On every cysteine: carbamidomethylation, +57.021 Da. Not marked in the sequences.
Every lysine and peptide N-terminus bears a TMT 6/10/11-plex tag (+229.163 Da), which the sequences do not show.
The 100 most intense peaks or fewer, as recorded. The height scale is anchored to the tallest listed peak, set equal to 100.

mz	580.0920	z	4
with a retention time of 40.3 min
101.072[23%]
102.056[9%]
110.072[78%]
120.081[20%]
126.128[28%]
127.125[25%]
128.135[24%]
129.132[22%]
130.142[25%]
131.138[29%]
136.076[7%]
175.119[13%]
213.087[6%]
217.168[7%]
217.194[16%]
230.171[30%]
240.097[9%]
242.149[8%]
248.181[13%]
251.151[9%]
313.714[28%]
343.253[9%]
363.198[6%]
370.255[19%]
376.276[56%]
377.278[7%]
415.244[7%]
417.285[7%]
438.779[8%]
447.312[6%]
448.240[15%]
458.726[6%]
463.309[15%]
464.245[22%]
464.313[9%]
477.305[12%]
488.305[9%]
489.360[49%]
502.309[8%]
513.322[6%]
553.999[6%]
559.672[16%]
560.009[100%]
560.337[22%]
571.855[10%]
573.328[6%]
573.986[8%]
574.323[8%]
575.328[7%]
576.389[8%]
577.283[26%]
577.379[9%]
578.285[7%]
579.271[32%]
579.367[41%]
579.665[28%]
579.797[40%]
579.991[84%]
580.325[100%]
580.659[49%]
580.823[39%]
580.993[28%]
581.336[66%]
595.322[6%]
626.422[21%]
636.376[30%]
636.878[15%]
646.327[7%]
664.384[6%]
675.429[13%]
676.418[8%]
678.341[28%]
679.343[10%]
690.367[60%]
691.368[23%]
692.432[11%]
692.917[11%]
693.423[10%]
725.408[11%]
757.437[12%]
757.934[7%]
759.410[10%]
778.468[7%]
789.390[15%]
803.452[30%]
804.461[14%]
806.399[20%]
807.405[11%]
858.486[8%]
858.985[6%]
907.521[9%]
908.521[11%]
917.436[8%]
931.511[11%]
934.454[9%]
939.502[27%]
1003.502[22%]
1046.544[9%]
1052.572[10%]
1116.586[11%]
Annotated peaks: imm(Q) = 101.072, imm(E) = 102.056, imm(F) = 120.081, reporter ion = 126.128, reporter ion = 127.125, reporter ion = 128.135, reporter ion = 129.132, reporter ion = 130.142, reporter ion = 131.138, cleaved tag = 230.171, y1 = 376.276, y1 isotope = 377.278, b3 2+ = 417.285, b6 2+ = 571.855, b7 2+ = 636.376, b7 2+ isotope = 636.878, y4 = 676.418, b8 2+ = 692.917, b8 2+ isotope = 693.423, b9 2+ = 757.437, b9 2+ isotope = 757.934
Best hit: KVFPPDEIEQVSNK (0.90)
Mods: only the fixed ones; Error: +3.9 ppm; Backbone bonds with an ion: 7 of 13; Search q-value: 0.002; Observed mass: 2316.339 Da; Stretches of unproven order: K1-F3, P4-D6, V11-N13

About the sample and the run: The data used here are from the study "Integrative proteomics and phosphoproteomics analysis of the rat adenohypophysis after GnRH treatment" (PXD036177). The biological source of the sample is Rattus norvegicus. Sample conditions: material: adenohypophysis; multiplexed conditions: negative control and GnRH (gonadorelin) treated. Protein digestion was performed with trypsin. Mass spectrometer: Q Exactive HF. Fragmentation method: HCD.